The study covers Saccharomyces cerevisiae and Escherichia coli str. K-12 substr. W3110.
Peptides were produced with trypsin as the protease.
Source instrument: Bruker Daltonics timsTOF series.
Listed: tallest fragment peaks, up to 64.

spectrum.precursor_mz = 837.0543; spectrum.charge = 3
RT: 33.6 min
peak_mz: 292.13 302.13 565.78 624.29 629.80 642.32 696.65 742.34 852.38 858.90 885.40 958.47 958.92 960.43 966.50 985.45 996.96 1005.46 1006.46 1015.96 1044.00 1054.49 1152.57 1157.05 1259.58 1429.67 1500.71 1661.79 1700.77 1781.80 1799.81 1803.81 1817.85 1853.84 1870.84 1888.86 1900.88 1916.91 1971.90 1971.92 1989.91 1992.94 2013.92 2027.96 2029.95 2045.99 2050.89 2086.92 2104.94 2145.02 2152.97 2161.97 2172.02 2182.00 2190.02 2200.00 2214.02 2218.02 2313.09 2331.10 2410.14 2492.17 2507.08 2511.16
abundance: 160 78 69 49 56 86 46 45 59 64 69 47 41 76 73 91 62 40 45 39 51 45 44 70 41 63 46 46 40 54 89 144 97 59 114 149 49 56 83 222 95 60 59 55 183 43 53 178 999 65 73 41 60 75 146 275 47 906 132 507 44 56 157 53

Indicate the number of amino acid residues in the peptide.
24 residues.

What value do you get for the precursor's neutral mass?
Applying (m/z − 1.00728) × 3 yields 2508.141 Da.

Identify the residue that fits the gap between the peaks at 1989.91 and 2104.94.
The two peaks differ by 115.03; this matches aspartate (D), residue mass 115.03.

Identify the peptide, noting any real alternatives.
SVDPSRPVQYEGGGADTTATDIIC[Carbamidomethyl]
How sure: near certain
Lower-ranked matches: -

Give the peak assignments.
292.13 is y2, 302.13 is b3, 629.80 is b11 2+, 642.32 is b6, 742.34 is b15-NH3 2+, 858.90 is b17 2+, 966.50 is b9, 1157.05 is b23-H2O 2+, 1429.67 is b14, 1500.71 is b15, 1799.81 is b18-H2O, 1817.85 is b18, 1870.84 is b19-H2O, 1888.86 is b19, 1971.90 is b20-H2O, 1989.91 is b20, 2086.92 is b21-H2O, 2104.94 is b21, 2190.02 is y21-H2O, 2200.00 is b22-H2O, 2218.02 is b22, 2313.09 is b23-H2O, 2331.10 is b23